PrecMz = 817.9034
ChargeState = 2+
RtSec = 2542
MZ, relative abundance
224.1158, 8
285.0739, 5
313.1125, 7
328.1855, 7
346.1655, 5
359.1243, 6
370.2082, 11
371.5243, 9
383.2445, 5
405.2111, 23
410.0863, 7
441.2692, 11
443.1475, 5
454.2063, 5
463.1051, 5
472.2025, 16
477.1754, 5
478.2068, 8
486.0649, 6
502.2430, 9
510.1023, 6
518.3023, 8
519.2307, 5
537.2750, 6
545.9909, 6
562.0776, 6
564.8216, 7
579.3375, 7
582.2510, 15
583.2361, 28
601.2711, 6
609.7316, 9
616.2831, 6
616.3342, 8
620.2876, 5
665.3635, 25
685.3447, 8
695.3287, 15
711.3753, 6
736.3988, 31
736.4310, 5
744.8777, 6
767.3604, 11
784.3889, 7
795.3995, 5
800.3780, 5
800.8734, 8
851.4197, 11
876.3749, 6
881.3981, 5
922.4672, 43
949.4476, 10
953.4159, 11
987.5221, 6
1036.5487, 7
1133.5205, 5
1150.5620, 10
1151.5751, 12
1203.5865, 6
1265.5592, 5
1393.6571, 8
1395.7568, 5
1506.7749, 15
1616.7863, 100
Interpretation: QLGADDIADAFIETR, confident
Mass error: -1.5 ppm | Observed mass: 1633.792 Da | Residues the ladder does not order: Q1-L2, G3-A4, D6-I7, E13-R15
Peak identities:
m/z 405.21: y3 +ETR
m/z 518.30: y4 +I
m/z 665.36: y5 +F
m/z 736.40: y6 +A
m/z 851.42: y7 +D
m/z 922.47: y8 +A
m/z 1150.56: y10 +DI
m/z 1393.66: y13 +GAD
m/z 370.21: b4
m/z 784.39: b8
m/z 744.88: y14-H2O^2+
m/z 582.25: b6-H2O
m/z 583.24: b6-NH3
m/z 695.33: b7-H2O
m/z 767.36: b8-NH3
m/z 881.40: b9-H2O
m/z 953.42: b10-NH3
m/z 1151.58: y10 isotope

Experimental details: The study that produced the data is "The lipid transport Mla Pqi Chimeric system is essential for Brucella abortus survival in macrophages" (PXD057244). The analysed material came from Brucella abortus. Sample conditions: material: cell lysate; extract: Strep-tag affinity pull-down of MpcA (MagStrep XT beads). Peptides were generated by digestion with trypsin. Spectra were acquired on timsTOF Pro.